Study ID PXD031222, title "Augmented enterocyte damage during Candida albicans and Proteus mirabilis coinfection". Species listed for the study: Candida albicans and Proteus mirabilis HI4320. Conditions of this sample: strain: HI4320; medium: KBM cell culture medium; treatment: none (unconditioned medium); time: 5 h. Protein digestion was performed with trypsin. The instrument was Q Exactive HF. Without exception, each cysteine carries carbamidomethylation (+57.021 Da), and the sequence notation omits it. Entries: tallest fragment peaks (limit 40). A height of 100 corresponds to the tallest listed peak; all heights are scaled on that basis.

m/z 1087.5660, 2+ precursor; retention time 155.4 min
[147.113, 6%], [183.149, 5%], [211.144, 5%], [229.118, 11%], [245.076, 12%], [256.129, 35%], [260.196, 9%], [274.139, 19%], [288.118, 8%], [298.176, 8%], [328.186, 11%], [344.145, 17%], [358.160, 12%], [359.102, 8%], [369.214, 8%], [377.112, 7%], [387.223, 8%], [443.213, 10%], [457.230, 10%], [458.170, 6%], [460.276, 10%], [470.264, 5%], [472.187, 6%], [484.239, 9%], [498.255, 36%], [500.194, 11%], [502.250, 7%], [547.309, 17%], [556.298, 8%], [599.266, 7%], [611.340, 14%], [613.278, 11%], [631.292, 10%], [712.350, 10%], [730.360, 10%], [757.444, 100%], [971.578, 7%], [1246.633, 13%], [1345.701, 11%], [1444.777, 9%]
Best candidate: SSVIDEVVVCDTIPLSAEIK 99%
Modifications: only the fixed ones; Calculated monoisotopic mass: 2173.1188 Da; Cleavages seen: 13 of 19; Taxon: Proteus mirabilis; Observed mass: 2173.117 Da; Residues the ladder does not order: S1-V3, C10-D11, T12-I13, P14-L15, A17-E18
Ions assigned:
147.113: y1
183.149: internal IP-CO
211.144: internal IP
229.118: internal ID
245.076: internal DE
256.129: b3-H2O
260.196: y2
274.139: b3
288.118: internal SAE
298.176: internal PLS
328.186: internal VID
344.145: internal DEV
358.160: internal IDE
359.102: internal CDT-H2O
369.214: b4-H2O
377.112: internal CDT
387.223: b4
443.213: internal DEVV
457.230: internal VIDE
460.276: y4
484.239: b5-H2O
498.255: internal PLSAE
502.250: b5
547.309: y5
611.340: internal PLSAEI
613.278: b6-H2O
631.292: b6
712.350: b7-H2O
730.360: b7
757.444: y7
971.578: y9
1246.633: y11
1345.701: y12
1444.777: y13